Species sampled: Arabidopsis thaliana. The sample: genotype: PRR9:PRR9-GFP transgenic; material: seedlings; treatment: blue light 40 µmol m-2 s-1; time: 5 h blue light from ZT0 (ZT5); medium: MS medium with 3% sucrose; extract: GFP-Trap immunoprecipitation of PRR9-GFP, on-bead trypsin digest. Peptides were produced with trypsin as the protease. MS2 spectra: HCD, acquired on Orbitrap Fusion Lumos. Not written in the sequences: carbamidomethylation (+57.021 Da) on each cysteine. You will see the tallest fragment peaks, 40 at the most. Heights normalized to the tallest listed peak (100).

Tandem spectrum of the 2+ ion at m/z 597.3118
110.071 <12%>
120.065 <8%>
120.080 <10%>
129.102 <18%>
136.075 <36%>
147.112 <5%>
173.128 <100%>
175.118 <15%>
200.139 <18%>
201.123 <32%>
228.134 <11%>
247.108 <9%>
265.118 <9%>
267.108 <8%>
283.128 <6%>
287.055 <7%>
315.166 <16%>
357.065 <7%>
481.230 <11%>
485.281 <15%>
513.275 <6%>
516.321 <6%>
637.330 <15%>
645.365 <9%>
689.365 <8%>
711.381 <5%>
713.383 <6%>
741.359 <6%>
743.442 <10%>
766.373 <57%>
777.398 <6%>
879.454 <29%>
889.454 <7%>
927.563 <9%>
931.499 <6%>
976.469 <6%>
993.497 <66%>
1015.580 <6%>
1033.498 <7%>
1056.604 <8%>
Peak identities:
y1 +T 120.065
y2 +Y 283.128
y4 +PT 481.230
y5 +R 637.330
y6 +E 766.373
y7 +I 879.454
y8 +N 993.497
b2 +SL 201.123
b3 +N 315.166
b6 +IER 713.383
y2-H2O 265.118
y8-NH3 976.469
a2 173.128
int LN-CO 200.139
int LN 228.134
int NIER 513.275
imm. Y 136.075
Peptide: SLNIERPTYT
Est. probability: 99%
Modifications: none
Calculated monoisotopic mass: 1192.6088 Da
Intensity explained: 68%
Bonds covered: 7 of 9
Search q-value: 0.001
Neutral mass: 1192.609 Da
Peptide ends: one end was not made by the enzyme